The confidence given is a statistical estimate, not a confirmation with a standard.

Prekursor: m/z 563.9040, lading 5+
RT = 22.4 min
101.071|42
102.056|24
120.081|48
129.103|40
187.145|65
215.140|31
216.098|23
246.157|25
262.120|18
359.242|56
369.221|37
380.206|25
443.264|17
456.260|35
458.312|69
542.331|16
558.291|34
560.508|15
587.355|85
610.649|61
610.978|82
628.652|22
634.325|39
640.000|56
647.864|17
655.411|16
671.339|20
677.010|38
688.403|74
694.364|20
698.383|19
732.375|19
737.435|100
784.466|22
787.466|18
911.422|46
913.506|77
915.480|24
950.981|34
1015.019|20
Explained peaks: 101.071 Imm-Q, 102.056 Imm-E, 120.081 Imm-F, 246.157 y2, 359.242 y3, 458.312 y4, 587.355 y5, 610.649 b16³⁺, 610.978 b16³⁺ M+1, 634.325 b17³⁺, 677.010 b18³⁺, 688.403 y6, 698.383 b7, 787.466 y7, 915.480 y24³⁺, 950.981 b17²⁺, 1015.019 b18²⁺
Top hit: AAIKNAEIDKRQDFNDAQVTEVLAR (prob. 90%)
Modified residues: none | Formula: C120H199N37O41 | Intensity explained: 49% | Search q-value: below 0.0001 | Protein match: Aspartyl/glutamyl-tRNA amidotransferase subunit B-related protein (DEACI_1271, A0A8S0Y0U8) | Position in protein: 33-57 | Precursor neutral mass: 2814.484 Da | Order not shown by the fragments: A2-E7, I8-D16, A24-R25

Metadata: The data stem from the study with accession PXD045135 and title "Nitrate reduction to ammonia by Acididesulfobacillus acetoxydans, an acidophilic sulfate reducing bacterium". The sample was taken from Acididesulfobacillus acetoxydans. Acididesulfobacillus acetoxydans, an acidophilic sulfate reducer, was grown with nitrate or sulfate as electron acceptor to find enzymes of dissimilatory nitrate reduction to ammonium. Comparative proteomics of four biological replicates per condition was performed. Sample conditions: strain: DSM 29876; material: cells; medium: anoxic basal medium with glycerol and yeast extract; time: mid-exponential phase; treatment: sulfate as electron acceptor (20 mM sulfate). Cleaved with trypsin. Precursors were fragmented using HCD; instrument: Orbitrap Exploris 480.